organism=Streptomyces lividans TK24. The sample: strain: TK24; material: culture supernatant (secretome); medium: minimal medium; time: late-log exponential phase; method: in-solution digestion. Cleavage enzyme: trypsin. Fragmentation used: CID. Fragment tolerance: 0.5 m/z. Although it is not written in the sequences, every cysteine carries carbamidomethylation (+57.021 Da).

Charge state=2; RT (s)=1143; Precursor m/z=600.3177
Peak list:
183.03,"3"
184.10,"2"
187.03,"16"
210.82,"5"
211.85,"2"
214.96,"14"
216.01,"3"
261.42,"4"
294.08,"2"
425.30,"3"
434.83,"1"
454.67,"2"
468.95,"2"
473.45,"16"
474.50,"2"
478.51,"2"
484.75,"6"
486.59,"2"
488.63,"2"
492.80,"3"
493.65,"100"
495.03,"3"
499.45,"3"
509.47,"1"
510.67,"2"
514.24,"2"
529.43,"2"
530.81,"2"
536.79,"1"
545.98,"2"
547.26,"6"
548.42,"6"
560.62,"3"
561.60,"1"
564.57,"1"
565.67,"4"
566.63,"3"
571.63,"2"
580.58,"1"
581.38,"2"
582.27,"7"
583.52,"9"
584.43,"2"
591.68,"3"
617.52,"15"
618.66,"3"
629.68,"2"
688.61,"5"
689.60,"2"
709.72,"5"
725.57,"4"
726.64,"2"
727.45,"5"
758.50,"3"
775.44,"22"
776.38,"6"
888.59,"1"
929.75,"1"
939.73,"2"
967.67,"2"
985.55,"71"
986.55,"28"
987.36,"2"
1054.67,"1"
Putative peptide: TIPISAGSPDNK, probability 99%
Chemical formula: C51H86N14O19
Theoretical neutral mass: 1198.6194 Da
Explained intensity: 77%
Bonds covered: 7 of 11
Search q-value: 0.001
From protein: Lipoprotein (SLIV_13700, A0ABN4DSC4)
Location: 272-283
Organism: Streptomyces lividans
Order not fixed by the main ion series: T1-I2, P3-I4, P9-D10, N11-K12
Ion assignments:
187.03 a2
214.96 b2
261.42 y2
425.30 b4
473.45 y4
474.50 y4 isotope
493.65 y10++
560.62 y5
565.67 b6-H2O
583.52 b6
584.43 b6 isotope
591.68 precursor-H2O++
617.52 y6
618.66 y6 isotope
688.61 y7
689.60 y7 isotope
709.72 b8-H2O
727.45 b8
758.50 y8-NH3
775.44 y8
776.38 y8 isotope
967.67 y10-H2O
985.55 y10
986.55 y10 isotope